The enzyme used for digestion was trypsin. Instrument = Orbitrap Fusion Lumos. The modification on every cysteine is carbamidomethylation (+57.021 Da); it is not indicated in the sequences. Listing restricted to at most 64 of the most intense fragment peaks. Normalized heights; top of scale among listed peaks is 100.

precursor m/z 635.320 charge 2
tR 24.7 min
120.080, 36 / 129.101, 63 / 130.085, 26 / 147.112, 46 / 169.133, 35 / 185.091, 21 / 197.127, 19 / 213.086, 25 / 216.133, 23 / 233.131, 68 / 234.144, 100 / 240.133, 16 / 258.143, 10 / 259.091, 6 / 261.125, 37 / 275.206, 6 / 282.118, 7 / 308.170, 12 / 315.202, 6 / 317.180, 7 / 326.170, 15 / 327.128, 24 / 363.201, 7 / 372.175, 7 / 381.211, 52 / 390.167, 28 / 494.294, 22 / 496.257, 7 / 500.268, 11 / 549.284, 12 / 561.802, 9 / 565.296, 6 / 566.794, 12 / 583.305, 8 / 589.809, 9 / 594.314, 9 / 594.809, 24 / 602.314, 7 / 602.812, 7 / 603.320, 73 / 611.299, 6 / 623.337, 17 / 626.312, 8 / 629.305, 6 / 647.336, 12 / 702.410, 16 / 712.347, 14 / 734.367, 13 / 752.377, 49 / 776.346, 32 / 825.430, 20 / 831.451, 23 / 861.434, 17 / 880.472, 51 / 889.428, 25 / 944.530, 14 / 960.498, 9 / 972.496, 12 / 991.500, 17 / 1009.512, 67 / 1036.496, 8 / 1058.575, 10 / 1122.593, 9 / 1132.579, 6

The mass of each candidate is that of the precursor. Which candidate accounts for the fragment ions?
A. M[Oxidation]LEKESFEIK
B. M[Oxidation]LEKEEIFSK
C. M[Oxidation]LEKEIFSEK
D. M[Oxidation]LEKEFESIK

The answer is B, M[Oxidation]LEKEEIFSK. For the b and y ions, the match counts are 9 for A, 15 for B, 9 for C and 9 for D.

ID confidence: 0.99
Annotated peaks: imm. F (120.080); y1-H2O+ (129.101); y1-NH3+ (130.085); y1+ (147.112); b2-CH4SO+ (197.127); y2-H2O+ (216.133); a2+ (233.131); y2+ (234.144); internal EK-H2O (240.133); internal EK (258.143); internal EE (259.091); b2+ (261.125); b3-CH4SO+ (326.170); y3-H2O+ (363.201); internal EEI (372.175); y3+ (381.211); b3+ (390.167); y4+ (494.294); y8-H2O++ (496.257); internal LEKE (500.268); y9++ (561.802); b5-CH4SO+ (583.305); p-CH4SO++ (603.320); y5+ (623.337); p-H2O++ (626.312); b6-CH4SO+ (712.347); y6-H2O+ (734.367); y6+ (752.377); b6+ (776.346); b7-CH4SO+ (825.430); a7+ (861.434); y7+ (880.472); b7+ (889.428); b8-CH4SO+ (972.496); y8-H2O+ (991.500); y8+ (1009.512); b8+ (1036.496); y9+ (1122.593)